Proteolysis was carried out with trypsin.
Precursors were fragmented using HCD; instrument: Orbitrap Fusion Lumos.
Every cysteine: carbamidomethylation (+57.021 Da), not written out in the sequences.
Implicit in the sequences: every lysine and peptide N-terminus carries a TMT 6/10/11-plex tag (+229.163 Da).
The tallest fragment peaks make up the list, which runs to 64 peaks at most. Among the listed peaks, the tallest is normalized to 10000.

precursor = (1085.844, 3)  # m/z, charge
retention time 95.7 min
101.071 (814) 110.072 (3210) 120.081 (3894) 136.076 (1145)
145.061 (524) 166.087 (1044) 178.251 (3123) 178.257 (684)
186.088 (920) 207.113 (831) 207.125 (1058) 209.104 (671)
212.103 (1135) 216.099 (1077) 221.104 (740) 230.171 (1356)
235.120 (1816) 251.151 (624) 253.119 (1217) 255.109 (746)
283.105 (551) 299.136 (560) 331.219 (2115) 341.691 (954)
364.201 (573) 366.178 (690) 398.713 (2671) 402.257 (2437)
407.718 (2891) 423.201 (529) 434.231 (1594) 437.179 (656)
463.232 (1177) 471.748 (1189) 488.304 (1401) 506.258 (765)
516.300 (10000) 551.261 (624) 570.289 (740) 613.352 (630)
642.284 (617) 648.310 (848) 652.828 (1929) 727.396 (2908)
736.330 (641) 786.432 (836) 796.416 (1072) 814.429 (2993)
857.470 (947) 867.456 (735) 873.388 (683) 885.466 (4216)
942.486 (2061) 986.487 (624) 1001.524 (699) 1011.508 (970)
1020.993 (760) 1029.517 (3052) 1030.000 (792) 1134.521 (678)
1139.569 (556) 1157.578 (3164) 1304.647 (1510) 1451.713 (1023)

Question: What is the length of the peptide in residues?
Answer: 28 amino acid residues.

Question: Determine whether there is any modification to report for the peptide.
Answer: Yes, specifically oxidation on M14.

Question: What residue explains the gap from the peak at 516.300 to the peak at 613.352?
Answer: Difference 97.052, in line with proline (P) (residue mass 97.053).

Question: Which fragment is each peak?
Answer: 101.071 (imm(Q)) | 110.072 (imm(H)) | 120.081 (imm(F)) | 136.076 (imm(Y)) | 145.061 (int(GS)) | 166.087 (y1) | 186.088 (int(AN)) | 207.125 (int(PH-CO)) | 209.104 (int(HA)) | 212.103 (int(NP)) | 216.099 (int(SQ)) | 230.171 (whole tag) | 235.120 (int(PH)) | 251.151 (int(HL)) | 253.119 (y2) | 299.136 (int(PNS)) | 331.219 (b1) | 366.178 (int(HLD)) | 402.257 (b2) | 423.201 (int(QFF)) | 437.179 (int(DSPH)) | 463.232 (int(PHLD)) | 488.304 (a3) | 516.300 (b3) | 613.352 (b4) | 648.310 (int(PHLDGQ)) | 727.396 (b5) | 786.432 (a6) | 796.416 (b6-H2O) | 814.429 (b6) | 857.470 (a7) | 867.456 (b7-H2O) | 885.466 (b7) | 942.486 (b8) | 1001.524 (a9) | 1011.508 (b9-H2O) | 1029.517 (b9) | 1134.521 (y10) | 1139.569 (b10-H2O) | 1157.578 (b10) | 1304.647 (b11) | 1451.713 (b12)

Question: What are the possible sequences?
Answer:
* TANPNSAGSQFFLM(ox)HADSPHLDGQYASF | 85%
* TANPNSAGSQFFLMH(ox)ADSPHLDGQYASF | 10%
Localization is not certain.

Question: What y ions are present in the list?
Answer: y1, y2 and y10.

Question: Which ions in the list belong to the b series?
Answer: b1, b2, b3, b4, b5, b6, b7, b8, b9, b10, b11 and b12.

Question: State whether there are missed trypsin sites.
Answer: No site was missed.

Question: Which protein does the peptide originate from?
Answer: Peptidyl-prolyl cis-trans isomerase (Dhaf_2997, B8FYU7), residues 104 to 131.